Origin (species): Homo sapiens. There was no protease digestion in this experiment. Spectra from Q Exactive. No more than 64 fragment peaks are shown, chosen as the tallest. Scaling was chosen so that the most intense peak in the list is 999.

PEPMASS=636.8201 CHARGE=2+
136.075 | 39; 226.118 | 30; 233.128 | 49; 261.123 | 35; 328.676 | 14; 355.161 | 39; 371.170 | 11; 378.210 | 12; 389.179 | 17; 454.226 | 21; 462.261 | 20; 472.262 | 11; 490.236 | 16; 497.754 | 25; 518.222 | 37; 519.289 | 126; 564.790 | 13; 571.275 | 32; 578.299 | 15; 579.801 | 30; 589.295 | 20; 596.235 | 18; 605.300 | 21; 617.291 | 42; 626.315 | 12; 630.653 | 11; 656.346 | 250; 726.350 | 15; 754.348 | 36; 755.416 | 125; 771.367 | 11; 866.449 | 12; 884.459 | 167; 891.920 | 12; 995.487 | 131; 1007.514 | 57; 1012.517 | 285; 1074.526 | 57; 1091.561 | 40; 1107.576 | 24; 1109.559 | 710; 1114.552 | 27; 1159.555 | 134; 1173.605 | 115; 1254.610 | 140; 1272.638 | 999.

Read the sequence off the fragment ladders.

From precursor m/z 636.8201 and charge 2+, the neutral mass comes to 1271.626 Da.

y ions, from the C-terminus, starting at water plus a proton (19.018):
y? 462.261: +443.243 = an open gap
y? 519.289: +57.028 = G
y? 656.346: +137.057 = H
y? 755.416: +99.070 = V
y? 884.459: +129.043 = E
y? 1012.517: +128.058 = Q
y? 1109.559: +97.042 = P
Subtracting the last y ion from MH+: 163.07 = Y

The b ions, taken from the N-terminus, build up from a proton (1.007):
b2 261.123: +260.116 = a gap that could be L/I + M(+15.99), or P + Y
b3 389.179: +128.056 = Q
b4 518.222: +129.043 = E
b5 617.291: +99.069 = V
b6 754.348: +137.057 = H

What the steps support is YPQEVHG{443.243}; they leave the rest open.

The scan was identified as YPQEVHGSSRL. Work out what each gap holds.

443.243 = SSRL (calculated 443.249)
Peptide mass: 1271.626 Da (calculated).

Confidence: 0.99
Fragment annotation:
1109.559 y10
1012.517 y9
656.346 y6
884.459 y8
995.487 y9-17
519.289 y5
755.416 y7
233.128 a2
617.291 b5
1091.561 y10-18
355.161 PQE internal
136.075 immonium Y
518.222 b4
754.348 b6
261.123 b2
571.275 b10(2+)
226.118 PQ internal
497.754 y9-18(2+)
454.226 PQEV internal
589.295 a5
462.261 y4
389.179 b3
726.350 a6
328.676 y6(2+)
378.210 y7(2+)
866.449 y8-18
371.170 b3-18